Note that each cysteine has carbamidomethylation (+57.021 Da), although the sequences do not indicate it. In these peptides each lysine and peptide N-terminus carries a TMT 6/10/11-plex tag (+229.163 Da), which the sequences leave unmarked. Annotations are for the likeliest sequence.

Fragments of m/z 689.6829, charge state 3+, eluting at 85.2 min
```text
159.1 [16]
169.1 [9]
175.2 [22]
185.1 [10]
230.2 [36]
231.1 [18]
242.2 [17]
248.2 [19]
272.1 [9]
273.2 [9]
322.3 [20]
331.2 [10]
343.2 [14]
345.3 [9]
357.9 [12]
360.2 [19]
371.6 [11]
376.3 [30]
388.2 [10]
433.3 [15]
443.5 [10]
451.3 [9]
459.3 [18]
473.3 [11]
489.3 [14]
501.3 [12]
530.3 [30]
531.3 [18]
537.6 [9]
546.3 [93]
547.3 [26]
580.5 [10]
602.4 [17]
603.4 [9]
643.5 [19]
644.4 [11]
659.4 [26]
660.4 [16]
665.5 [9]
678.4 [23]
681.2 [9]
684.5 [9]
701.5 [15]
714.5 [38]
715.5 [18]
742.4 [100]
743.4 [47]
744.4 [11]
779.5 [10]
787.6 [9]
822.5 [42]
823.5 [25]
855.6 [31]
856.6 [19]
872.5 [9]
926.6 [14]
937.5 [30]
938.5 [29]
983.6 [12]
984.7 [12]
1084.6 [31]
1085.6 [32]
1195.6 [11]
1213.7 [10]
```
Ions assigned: 175.2 y1 +R, 360.2 y3 +AN, 459.3 y4 +V, 230.2 y4++, 530.3 y5 +A, 659.4 y6 +E, 822.5 y7 +Y, 937.5 y8 +D, 1084.6 y9 +F, 345.3 b1 +D, 489.3 b3 +SG, 546.3 b4 +G, 643.5 b5 +P, 742.4 b6 +V, 855.6 b7 +L, 983.6 b8 +Q, 343.2 y3-NH3, 1195.6 y10-NH3, 714.5 a6, 547.3 b4 isotope, 743.4 b6 isotope, 823.5 y7 isotope, 856.6 b7 isotope
Ranking:
1. DSGGPVLQFDYEAVANR 99%
PTMs: only the fixed ones | Calculated mass: 2066.0272 Da | Precursor error: -0.1 ppm | From protein: Ribosomal RNA processing protein 1 homolog A (RRP1, P56182) | Location: 290-306 | Measured neutral mass: 2066.027 Da | Order not shown by the fragments: S2-G3, A15-N16

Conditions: Taxonomy: Homo sapiens. Protein digestion was performed with trypsin. Instrument used: Orbitrap Fusion. Fragmentation used: HCD. Fragments were measured at unit resolution, so match them within 0.5 m/z.